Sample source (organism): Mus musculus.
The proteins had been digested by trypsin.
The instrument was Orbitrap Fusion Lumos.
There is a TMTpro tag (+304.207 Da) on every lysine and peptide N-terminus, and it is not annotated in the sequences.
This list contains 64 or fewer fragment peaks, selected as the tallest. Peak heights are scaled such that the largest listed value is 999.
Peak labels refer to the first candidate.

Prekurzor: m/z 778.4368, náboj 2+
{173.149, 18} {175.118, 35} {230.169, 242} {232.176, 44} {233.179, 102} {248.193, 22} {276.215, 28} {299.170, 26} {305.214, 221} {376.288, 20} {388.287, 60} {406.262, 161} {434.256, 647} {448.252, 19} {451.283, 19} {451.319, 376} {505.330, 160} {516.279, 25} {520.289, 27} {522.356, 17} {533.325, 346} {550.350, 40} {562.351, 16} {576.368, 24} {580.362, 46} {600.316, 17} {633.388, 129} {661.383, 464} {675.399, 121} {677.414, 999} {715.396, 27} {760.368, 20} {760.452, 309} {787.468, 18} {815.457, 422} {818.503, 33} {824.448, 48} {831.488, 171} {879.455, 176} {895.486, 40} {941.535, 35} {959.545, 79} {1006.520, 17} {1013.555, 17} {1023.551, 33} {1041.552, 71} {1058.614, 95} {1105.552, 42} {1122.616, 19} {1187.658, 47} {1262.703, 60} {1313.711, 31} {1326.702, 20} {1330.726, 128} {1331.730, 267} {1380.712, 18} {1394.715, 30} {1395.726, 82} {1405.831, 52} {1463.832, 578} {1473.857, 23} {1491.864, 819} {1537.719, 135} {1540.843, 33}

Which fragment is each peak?
451.319: y1 | 580.362: y2 | 677.414: y3 | 824.448: y4 | 895.486: y5 | 1023.551: y6 | 1122.616: y7 | 434.256: b1 | 533.325: b2 | 661.383: b3 | 879.455: b5 | 1105.552: b7 | 562.351: y2-H2O | 760.452: y4-CH4SO | 831.488: y5-CH4SO | 959.545: y6-CH4SO | 1006.520: y6-NH3 | 1058.614: y7-CH4SO | 715.396: b4-NH3 | 815.457: b5-CH4SO | 1041.552: b7-CH4SO | 406.262: a1 | 505.330: a2 | 633.388: a3 | 299.170: int. VQA | 305.214: intact tag

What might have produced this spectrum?
EVQAM[Oxidation]PEK
Estimated confidence: 99%